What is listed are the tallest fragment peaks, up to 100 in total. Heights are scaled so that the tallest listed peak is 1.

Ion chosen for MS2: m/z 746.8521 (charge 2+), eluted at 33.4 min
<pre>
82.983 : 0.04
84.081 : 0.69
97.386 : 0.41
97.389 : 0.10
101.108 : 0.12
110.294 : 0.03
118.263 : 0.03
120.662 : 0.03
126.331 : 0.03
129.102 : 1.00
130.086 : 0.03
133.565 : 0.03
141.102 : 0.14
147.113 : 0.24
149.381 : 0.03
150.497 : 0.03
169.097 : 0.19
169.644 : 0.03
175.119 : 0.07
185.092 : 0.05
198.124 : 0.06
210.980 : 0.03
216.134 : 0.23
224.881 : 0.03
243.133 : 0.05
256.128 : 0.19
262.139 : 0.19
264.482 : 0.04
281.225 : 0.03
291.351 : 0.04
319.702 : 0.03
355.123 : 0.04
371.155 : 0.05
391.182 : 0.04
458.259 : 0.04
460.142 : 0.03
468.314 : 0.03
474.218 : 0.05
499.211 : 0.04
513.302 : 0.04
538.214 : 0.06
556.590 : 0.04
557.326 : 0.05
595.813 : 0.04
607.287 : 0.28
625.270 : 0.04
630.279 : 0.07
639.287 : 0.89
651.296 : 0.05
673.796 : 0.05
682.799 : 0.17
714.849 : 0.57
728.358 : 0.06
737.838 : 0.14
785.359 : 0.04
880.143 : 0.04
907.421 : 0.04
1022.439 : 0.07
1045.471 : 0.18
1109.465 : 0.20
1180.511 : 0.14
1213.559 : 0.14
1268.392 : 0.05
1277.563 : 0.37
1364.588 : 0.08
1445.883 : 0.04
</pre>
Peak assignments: y(1) at 147.113; y(2) at 262.139; y(3) at 391.182; y(4) at 538.214; y(5) at 651.296; y(7) at 907.421; y(8) at 1022.439; y(9) at 1109.465; y(10) at 1180.511; y(11) at 1277.563; y(11)++ at 639.287; y(12) at 1364.588; y(12)++ at 682.799; b(2) at 216.134; b(12)++ at 673.796; y(1)-H2O at 129.102; y(1)-NH3 at 130.086; y(4)-CH4SO at 474.218; y(9)-CH4SO at 1045.471; y(11)-H2O++ at 630.279; b(2)-H2O at 198.124; b(11)-H2O at 1213.559; b(11)-H2O++ at 607.287; a(1) at 101.108; precursor-CH4SO++ at 714.849; precursor-H2O++ at 737.838; internal PA-CO at 141.102; internal PA at 169.097; internal SP at 185.092; internal SPA at 256.128; internal PASD at 371.155; internal PASDQ at 499.211; imm(K-NH3) at 84.081
Suggested sequence: KSPASDQQLM[Oxidation]EDK
Match confidence: firm
Alternative assignments: none found
Modifications: oxidation on M10
Chemical formula: C60H101N17O25S
Calculated monoisotopic mass: 1491.6875 Da
Precursor error: +1.4 ppm
Backbone bonds with an ion: 11 of 12
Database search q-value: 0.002
Neutral mass: 1491.690 Da
Peptide ends: one end was not made by the enzyme
Stretches of unproven order: none

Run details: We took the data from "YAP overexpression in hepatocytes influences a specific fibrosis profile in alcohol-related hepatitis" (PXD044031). The sample was prepared from Homo sapiens. The sample: material: liver tissue; extract: insoluble fraction (RIPA pellet re-extraction). Proteolysis was carried out with trypsin. Fragmentation was carried out by HCD, with Q Exactive Plus as the instrument.